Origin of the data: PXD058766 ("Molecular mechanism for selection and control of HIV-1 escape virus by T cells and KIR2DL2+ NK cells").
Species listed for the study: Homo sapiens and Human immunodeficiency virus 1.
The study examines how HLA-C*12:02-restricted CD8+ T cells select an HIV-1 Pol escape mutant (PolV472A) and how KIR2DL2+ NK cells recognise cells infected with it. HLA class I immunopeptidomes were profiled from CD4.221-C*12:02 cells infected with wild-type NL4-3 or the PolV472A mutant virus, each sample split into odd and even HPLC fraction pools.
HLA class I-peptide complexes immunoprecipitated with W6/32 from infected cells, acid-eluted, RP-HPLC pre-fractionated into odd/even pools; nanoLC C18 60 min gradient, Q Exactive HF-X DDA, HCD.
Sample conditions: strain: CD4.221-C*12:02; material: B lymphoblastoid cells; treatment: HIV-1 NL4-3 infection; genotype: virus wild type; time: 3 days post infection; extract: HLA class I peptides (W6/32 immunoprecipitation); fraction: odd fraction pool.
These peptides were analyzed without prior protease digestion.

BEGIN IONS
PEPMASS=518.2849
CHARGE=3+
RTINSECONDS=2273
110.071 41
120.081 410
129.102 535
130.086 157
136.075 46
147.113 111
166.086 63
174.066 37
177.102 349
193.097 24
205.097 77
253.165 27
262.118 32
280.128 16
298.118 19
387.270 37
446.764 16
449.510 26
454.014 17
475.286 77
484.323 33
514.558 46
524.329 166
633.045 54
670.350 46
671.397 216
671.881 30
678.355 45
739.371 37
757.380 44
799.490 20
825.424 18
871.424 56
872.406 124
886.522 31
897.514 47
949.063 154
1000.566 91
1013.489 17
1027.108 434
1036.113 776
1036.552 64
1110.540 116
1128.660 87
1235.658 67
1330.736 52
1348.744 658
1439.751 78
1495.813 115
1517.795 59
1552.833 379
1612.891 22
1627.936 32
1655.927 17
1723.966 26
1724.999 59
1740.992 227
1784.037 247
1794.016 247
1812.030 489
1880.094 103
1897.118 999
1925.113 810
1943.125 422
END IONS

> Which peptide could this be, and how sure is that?
GFGYKNSKFHRVI (confidence 99%)

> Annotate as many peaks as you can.
  387.270 y3
  524.329 y4
  671.397 y5
  799.490 y6
  886.522 y7
  1000.566 y8
  1128.660 y9
  1348.744 y11
  1495.813 y12
  205.097 b2
  262.118 b3
  1330.736 y11-H2O
  177.102 a2
  1552.833 parent
  110.071 imm. H
  120.081 imm. F
  136.075 imm. Y

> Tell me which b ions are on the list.
b2 and b3.

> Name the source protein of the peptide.
Peptidyl-prolyl cis-trans isomerase B (PPIB, P23284, Homo sapiens), residues 85 to 97.

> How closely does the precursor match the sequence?
m/z (calc) = 518.2843; error = +1.2 ppm.